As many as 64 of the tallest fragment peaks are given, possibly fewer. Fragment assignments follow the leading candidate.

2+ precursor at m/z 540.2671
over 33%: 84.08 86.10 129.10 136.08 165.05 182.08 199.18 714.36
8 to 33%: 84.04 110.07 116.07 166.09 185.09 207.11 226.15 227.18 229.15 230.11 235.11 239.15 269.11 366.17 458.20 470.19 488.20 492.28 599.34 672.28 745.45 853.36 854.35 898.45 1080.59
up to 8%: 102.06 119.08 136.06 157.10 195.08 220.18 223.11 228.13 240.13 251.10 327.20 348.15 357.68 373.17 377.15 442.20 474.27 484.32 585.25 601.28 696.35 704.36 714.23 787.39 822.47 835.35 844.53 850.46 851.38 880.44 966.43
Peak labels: y1 182.08, y2 269.11, y3 366.17, y7 853.36, y8 966.43, b2 227.18, b4 484.32, b5 599.34, b6 714.36, b6^2+ 357.68, b8 898.45, y2-H2O 251.10, y3-H2O 348.15, y7-H2O 835.35, b6-H2O 696.35, b8-H2O 880.44, a2 199.18, int PS-CO 157.10, int PS 185.09, int KED 373.17, int KEDD 488.20, imm. E-H2O 84.04, imm. K-NH3 84.08, imm. L/I 86.10, imm. E 102.06, imm. Y 136.08
Sequence: LLKEDDPSY
Match probability: 0.99
Formula: C48H74N10O18
Monoisotopic mass: 1078.5183 Da
Intensity explained: 61%
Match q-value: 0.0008
Source protein: S100P-binding protein (S100PBP, Q96BU1)
Position in protein: 61-69
Neutral mass: 1078.520 Da
Residues the ladder does not order: K3-E4

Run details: Organism of origin: Homo sapiens. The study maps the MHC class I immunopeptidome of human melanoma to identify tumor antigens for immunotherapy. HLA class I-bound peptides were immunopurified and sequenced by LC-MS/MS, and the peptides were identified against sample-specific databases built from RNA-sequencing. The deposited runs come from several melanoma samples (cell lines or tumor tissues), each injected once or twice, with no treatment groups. Recorded for this sample: extract: MHC class I immunoprecipitated peptides. No protease digestion was performed before the peptides were measured. Instrument used: orbitrap.